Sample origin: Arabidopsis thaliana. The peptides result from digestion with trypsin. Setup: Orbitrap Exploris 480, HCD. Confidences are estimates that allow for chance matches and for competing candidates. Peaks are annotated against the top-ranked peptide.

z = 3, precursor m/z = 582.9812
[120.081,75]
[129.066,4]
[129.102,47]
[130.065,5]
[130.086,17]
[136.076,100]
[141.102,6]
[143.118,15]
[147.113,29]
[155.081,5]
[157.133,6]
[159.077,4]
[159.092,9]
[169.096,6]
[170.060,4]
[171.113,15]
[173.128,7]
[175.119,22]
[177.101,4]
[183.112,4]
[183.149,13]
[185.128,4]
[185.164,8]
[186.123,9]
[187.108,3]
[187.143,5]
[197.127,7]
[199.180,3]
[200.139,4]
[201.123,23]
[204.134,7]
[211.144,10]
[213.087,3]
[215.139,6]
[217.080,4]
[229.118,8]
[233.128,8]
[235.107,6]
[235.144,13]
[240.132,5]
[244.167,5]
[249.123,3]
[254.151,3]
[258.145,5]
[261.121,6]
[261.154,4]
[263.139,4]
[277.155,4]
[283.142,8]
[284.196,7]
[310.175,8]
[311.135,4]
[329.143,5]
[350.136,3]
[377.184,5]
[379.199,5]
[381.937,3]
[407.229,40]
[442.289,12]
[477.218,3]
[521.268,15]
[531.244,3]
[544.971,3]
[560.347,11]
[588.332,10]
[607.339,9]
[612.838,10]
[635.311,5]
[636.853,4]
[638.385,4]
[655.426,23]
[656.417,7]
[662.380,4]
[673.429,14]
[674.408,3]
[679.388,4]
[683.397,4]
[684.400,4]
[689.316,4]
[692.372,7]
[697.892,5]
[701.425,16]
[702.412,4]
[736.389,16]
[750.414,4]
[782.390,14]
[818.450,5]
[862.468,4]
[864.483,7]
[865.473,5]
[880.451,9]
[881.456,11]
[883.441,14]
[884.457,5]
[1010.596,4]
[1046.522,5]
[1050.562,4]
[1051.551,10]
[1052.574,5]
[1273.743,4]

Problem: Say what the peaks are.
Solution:
ion	m/z
y1	147.11
y2	310.18
y3	407.23
y5	607.34
y6	736.39
y7	883.44
y8	1046.52
b6	588.33
b7	701.43
b8	864.48
y1-H2O	129.10
y1-NH3	130.09
b7-H2O	683.40
b7-NH3	684.40
a7	673.43
imm. F	120.08
imm. Y	136.08

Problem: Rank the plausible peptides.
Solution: KISATSIYFESLPYK
Assignment confidence: 99%
Not ruled out: nothing close
Another precursor seems to contribute: IGLVFNPYGGK (2+), giving b2 171.11, y2 204.13, y3 261.15, b3 284.20, y5 521.27, y6 635.31, y8 881.46, y10 1051.55